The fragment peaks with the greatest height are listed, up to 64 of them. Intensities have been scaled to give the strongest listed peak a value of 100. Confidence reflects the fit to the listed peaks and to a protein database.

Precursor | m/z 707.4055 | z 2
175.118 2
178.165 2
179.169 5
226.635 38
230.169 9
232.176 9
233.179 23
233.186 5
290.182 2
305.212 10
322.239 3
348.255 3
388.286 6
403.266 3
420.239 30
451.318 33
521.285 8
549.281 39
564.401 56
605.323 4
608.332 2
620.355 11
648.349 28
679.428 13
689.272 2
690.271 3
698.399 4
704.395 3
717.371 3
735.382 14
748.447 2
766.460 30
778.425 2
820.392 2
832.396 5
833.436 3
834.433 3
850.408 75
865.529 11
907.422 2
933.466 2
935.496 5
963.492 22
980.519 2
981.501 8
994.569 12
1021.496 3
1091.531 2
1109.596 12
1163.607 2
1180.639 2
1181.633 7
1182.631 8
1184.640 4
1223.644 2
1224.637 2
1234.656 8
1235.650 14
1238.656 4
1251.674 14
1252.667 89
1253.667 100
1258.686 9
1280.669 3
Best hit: (tmtpro)-DEVSDLK(tmtpro)
Reliability: 99%
Modifications: a TMTpro tag on the N-terminus and a TMTpro tag on K7
Mass error: -3.1 ppm
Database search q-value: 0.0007
Measured neutral mass: 1412.796 Da
Order taken from the database: none
Peak annotations:
* 305.212 = intact tag
* 420.239 = b1
* 451.318 = y1
* 521.285 = a2
* 549.281 = b2
* 564.401 = y2
* 620.355 = a3
* 648.349 = b3
* 679.428 = y3
* 698.399 = p-H2O++
* 717.371 = b4-H2O
* 735.382 = b4
* 748.447 = y4-H2O
* 766.460 = y4
* 832.396 = b5-H2O
* 850.408 = b5
* 865.529 = y5
* 935.496 = a6
* 963.492 = b6
* 994.569 = y6

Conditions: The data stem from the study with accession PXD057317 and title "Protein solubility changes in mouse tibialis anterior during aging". Biological source: Mus musculus. Cleaved with trypsin. The instrument in this experiment was Orbitrap Exploris 480; ions were fragmented by HCD.